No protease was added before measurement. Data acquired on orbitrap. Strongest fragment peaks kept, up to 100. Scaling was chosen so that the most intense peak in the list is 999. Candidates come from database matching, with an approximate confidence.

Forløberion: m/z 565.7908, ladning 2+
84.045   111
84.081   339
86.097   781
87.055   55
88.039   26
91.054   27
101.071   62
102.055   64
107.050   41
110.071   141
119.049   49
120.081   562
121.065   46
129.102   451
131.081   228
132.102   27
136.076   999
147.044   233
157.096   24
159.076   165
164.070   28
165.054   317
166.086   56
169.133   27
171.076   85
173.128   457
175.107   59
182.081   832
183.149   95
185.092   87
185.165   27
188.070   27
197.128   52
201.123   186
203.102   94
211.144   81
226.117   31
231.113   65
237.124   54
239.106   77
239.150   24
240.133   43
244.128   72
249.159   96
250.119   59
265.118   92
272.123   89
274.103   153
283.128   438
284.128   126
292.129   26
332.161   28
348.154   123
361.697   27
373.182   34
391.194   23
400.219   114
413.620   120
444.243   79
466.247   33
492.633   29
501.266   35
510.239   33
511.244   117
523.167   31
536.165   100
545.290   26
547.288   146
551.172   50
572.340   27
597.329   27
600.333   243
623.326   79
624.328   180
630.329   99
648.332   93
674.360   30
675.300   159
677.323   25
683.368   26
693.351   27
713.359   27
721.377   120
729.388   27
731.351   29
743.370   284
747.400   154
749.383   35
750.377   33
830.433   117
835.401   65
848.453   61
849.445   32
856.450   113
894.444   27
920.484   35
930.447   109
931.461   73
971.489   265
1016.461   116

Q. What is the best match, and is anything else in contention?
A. SLKDGVFTTY
Chance of being right: 0.99

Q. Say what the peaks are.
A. 136.076 Imm-Y; 182.081 y1; 86.097 Imm-L/I; 120.081 Imm-F; 173.128 a2; 129.102 internal GV-CO; 283.128 y2; 84.081 Imm-K-NH3; 600.333 b6; 201.123 b2; 747.400 b7; 830.433 b8-H2O; 400.219 internal KDGV; 930.447 y8; 203.102 internal TT; 265.118 y2-H2O; 272.123 internal DGV; 185.092 internal TT-H2O; 444.243 b4; 244.128 internal KD; 848.453 b8; 175.107 internal TT-CO; 501.266 b5; 466.247 b9-H2O++; 164.070 y1-H2O; 729.388 b7-H2O; 572.340 a6; 88.039 Imm-D; 157.096 internal GV